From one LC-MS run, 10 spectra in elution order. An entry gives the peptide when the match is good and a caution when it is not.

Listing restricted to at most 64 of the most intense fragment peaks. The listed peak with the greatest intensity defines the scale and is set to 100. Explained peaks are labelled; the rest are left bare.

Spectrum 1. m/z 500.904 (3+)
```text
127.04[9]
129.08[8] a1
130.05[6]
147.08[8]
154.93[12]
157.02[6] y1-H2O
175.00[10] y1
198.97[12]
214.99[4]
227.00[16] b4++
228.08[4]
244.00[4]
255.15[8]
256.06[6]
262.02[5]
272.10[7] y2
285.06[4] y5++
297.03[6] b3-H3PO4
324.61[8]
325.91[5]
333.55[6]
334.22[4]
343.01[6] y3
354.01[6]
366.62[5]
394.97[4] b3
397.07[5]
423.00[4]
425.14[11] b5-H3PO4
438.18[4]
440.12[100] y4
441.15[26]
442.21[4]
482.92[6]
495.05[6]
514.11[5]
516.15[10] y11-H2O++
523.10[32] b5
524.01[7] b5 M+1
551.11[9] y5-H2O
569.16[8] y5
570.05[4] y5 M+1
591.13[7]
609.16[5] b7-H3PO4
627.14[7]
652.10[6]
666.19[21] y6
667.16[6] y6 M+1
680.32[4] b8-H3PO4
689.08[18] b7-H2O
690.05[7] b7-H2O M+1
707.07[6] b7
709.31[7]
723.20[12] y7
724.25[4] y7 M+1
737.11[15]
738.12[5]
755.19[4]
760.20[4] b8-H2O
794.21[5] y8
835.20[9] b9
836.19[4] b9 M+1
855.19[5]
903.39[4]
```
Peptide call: RAS(+79.97)GAPSAGPEPAPR
Probability: 0.95
Next best: -

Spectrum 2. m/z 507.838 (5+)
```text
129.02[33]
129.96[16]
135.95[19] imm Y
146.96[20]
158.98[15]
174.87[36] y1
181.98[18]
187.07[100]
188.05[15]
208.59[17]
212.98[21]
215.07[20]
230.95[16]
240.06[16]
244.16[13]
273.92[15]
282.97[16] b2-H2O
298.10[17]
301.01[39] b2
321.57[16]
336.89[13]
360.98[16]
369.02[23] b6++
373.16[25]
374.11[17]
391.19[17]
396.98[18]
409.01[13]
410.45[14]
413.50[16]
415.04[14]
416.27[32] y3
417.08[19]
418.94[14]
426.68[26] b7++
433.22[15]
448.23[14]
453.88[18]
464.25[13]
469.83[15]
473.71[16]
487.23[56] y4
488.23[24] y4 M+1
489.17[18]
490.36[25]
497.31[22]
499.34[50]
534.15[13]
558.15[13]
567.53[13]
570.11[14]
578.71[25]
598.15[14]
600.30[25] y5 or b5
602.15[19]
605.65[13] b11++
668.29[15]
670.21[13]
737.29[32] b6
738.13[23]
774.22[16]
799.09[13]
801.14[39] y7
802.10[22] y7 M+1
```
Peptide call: HYEAVHDAGN(+0.98)DSGHGGESNLALKR
Probability: 0.35
Next best: HYEAVHDAGNDSGHGGESN(+0.98)LALKR (confidence 0.15); something else (confidence 0.50)
The peaks do not settle the modification site.

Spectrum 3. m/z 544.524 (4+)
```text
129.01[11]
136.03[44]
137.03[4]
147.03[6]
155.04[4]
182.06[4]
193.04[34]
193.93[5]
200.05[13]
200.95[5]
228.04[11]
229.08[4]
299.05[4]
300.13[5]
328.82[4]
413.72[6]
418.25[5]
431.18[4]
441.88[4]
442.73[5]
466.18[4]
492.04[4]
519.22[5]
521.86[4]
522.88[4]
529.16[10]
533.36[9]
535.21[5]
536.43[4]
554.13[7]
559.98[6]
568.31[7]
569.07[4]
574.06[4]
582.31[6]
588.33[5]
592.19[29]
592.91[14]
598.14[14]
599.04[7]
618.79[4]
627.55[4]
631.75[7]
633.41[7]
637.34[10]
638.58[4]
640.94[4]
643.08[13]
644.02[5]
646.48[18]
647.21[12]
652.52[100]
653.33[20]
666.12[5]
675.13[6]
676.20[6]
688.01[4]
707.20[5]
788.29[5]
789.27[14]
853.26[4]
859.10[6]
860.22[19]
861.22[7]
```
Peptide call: unidentified

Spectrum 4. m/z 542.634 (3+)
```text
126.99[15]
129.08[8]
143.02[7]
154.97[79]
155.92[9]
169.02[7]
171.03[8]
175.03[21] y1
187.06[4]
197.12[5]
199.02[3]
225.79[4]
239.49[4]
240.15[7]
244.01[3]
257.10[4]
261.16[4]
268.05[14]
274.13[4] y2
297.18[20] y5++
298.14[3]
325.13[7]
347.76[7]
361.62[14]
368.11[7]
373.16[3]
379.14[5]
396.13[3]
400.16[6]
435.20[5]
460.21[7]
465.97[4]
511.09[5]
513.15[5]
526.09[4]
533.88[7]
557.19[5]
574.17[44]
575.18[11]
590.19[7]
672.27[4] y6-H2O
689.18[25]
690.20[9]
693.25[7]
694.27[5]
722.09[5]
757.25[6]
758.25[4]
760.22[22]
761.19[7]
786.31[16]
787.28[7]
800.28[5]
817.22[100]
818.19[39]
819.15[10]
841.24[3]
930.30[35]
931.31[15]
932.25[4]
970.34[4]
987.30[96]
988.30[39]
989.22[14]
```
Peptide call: LHESKVLQPATM(+15.99)VR isolated at M+1
Probability: 0.70
Next best: TPVIDADKPVSSQLR (confidence 0.05); something else (confidence 0.25)
The evidence is split between these peptides.

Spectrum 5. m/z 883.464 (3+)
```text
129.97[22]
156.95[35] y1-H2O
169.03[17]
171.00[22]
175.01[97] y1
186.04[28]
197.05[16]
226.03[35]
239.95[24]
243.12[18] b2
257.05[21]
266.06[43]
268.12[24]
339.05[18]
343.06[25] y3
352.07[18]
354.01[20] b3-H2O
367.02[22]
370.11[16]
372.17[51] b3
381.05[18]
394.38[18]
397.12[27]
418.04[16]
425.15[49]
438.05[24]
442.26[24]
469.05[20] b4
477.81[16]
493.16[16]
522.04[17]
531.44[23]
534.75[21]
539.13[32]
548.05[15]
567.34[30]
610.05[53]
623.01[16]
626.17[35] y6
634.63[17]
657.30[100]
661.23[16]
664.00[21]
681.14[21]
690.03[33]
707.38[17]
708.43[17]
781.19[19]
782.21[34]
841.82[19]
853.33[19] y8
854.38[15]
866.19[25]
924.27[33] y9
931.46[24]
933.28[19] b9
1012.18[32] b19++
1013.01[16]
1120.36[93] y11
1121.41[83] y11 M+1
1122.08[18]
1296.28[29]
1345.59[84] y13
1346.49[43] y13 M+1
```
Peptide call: NKEPPAPAQQLQ(+0.98)PQPVAVQGPEPAR
Probability: 0.35
Next best: NKEPPAPAQQLQPQ(+0.98)PVAVQGPEPAR (confidence 0.25); NKEPPAPAQQ(+0.98)LQPQPVAVQGPEPAR (confidence 0.20); NKEPPAPAQQLQPQPVAVQ(+0.98)GPEPAR (confidence 0.15)
The peaks do not settle the modification site.

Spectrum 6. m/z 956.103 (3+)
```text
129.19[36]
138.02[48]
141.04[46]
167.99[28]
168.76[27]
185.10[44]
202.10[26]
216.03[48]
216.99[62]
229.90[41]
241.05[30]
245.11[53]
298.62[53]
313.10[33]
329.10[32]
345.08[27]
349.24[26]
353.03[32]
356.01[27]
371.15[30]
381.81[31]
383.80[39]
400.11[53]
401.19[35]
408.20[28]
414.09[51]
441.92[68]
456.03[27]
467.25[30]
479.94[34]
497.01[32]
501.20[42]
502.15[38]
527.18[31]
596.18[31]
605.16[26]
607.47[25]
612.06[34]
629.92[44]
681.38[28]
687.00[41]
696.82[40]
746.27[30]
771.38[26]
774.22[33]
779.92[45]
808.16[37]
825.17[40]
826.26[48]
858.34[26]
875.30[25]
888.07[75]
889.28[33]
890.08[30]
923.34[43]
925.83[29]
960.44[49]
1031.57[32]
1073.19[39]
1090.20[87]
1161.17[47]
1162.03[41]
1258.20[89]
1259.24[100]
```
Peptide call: unidentified

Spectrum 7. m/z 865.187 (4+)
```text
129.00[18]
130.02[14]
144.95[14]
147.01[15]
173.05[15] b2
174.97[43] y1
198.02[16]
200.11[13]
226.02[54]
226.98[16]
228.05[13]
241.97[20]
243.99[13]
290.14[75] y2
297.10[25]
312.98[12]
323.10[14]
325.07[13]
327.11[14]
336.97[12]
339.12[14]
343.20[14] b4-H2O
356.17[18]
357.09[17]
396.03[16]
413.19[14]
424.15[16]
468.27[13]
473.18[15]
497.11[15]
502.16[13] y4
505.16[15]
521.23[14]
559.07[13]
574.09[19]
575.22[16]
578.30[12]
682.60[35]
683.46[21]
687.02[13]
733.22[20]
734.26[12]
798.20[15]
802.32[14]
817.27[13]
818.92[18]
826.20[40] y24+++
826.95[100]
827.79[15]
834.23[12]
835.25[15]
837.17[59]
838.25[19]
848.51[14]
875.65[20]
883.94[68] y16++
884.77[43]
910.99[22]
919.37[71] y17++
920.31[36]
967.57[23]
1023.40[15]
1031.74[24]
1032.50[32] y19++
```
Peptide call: TASTPTPPQTGGGLEPQAN(+0.98)GETPQVAVIVRPDDR
Probability: 0.30
Next best: TASTPTPPQTGGGLEPQANGETPQ(+0.98)VAVIVRPDDR (confidence 0.05); something else (confidence 0.65)
The peaks do not settle the modification site.

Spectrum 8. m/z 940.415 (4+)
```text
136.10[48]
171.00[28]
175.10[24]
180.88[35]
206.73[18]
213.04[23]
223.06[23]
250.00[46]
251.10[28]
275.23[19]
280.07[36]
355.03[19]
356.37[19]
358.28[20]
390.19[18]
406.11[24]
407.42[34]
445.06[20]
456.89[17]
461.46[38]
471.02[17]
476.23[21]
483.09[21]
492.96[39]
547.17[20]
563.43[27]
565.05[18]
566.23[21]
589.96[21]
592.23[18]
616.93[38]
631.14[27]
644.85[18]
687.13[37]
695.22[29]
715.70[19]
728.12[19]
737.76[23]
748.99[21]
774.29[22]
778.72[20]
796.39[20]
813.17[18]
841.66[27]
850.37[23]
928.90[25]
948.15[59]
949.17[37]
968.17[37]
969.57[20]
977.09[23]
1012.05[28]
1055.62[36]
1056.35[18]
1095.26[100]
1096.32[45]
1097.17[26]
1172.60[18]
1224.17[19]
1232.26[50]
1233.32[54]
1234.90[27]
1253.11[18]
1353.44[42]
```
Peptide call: no reliable match

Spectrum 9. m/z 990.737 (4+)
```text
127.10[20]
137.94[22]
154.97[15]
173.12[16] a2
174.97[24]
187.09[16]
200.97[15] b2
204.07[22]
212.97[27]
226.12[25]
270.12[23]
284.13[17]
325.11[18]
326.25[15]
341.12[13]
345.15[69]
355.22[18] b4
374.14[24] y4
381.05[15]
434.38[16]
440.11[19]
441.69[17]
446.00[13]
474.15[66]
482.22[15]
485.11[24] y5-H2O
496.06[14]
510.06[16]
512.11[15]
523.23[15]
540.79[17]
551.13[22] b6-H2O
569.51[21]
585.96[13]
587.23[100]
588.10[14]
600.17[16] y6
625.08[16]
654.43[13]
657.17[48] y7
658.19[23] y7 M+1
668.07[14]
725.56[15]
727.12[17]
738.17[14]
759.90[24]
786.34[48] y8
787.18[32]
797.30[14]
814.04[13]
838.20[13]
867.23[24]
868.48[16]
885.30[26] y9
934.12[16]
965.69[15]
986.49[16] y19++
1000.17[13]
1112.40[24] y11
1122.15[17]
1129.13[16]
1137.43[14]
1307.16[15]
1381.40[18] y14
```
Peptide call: AEGPDVAVDLPKGDINIEGPSM(+15.99)NIEGPDLNVEGPEGGLK isolated at M+1
Probability: 0.85
Next best: something else (confidence 0.15)

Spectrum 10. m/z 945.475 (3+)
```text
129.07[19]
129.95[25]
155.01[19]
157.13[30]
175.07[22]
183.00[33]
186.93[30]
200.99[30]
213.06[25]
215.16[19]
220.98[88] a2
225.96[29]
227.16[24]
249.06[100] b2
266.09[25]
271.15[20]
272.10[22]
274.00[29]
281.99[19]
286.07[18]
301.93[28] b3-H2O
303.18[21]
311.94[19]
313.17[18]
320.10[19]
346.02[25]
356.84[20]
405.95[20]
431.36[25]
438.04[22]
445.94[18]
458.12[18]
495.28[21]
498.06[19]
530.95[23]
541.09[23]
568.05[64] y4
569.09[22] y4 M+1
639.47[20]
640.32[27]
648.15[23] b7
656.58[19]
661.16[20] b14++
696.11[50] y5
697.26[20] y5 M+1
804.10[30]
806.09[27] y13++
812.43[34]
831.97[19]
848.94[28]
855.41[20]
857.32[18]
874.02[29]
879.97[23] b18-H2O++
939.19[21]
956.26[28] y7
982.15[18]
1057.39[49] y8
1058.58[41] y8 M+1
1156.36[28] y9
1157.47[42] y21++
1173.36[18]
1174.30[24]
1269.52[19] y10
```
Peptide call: TFAEAAGSGETLSVDQLVTFLQHQQR isolated at M+1
Probability: 0.90
Next best: -

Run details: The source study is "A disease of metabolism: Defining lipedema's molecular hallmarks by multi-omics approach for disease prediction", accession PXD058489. The sample was obtained from Homo sapiens. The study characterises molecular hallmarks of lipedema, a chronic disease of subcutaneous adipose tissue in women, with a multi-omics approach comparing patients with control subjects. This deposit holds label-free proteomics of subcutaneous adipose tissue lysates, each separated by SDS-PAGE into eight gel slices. Sample details: run type: fraction series; material: subcutaneous adipose tissue; fraction: gel slice 1. Digestion enzyme: trypsin. Instrument = Orbitrap Fusion Lumos. Fragment masses are of low resolution, good to about 0.5 m/z.